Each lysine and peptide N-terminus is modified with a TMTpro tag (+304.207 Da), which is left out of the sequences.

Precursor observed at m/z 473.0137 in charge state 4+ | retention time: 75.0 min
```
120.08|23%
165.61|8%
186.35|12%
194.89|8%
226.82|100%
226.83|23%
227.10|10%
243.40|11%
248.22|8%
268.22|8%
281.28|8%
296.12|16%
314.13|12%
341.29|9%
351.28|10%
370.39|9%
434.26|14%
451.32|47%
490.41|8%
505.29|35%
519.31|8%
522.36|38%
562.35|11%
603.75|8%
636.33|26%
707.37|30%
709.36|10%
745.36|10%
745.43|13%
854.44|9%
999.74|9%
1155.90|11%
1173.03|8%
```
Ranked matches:
- EAMAFSPESLAK, 0.99
Mods: only the fixed ones
Calculated mass: 1888.0261 Da
Precursor mass error: -0.2 ppm
Explained intensity: 44%
Bonds covered: 7 of 11
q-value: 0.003
Source protein: Restriction endonuclease type I HsdR N-terminal domain-containing protein (Bd2673, Q6MJU5)
Protein positions: 187-198
Organism: Bdellovibrio bacteriovorus
Assignments:
m/z 120.08: Imm-F
m/z 296.12: int. SPE-18
m/z 314.13: int. SPE
m/z 434.26: b1
m/z 451.32: y1
m/z 505.29: b2
m/z 522.36: y2
m/z 636.33: b3
m/z 707.37: b4
m/z 854.44: b5

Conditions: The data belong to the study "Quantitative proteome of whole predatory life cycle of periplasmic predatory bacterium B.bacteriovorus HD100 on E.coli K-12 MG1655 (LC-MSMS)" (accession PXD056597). Species: Bdellovibrio bacteriovorus HD100. Sample conditions: strain: HD100 and K-12 MG1655; material: cell pellet; genotype: wild type; medium: Ca/HEPES buffer. The peptides come from proteins digested with trypsin. MS/MS acquired on Orbitrap Fusion Lumos.